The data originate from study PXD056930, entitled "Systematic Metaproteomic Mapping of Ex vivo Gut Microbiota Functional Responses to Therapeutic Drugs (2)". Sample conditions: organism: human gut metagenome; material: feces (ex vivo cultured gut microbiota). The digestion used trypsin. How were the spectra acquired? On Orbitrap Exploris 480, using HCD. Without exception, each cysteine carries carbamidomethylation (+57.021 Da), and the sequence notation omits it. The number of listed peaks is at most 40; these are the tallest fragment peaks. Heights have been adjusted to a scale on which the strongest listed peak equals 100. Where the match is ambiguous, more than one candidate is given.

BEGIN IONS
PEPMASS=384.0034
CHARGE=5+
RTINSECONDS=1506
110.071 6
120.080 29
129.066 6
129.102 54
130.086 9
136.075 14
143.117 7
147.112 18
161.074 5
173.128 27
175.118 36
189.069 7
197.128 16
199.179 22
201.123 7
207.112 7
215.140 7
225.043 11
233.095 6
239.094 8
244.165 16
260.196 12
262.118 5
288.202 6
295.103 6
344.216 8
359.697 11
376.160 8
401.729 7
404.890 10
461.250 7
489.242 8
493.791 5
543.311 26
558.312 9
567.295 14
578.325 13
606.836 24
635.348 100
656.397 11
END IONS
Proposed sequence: MEIDSKPEALDKLDRR
Conf.: very likely
Mods: none
Chemical formula: C80H138N24O28S
Precursor error: -1.4 ppm
Share of listed intensity explained: 17%
Bonds covered: 6 of 15
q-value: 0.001
Measured neutral mass: 1914.981 Da
Residues the ladder does not order: M1-K6, A9-L10, K12-R15
Explained peaks: [(175.12, "y1"), (344.22, "y5++"), (401.73, "y6++"), (493.79, "y8++"), (558.31, "y9++"), (606.84, "y10++"), (404.89, "y10+++"), (233.10, "a2")]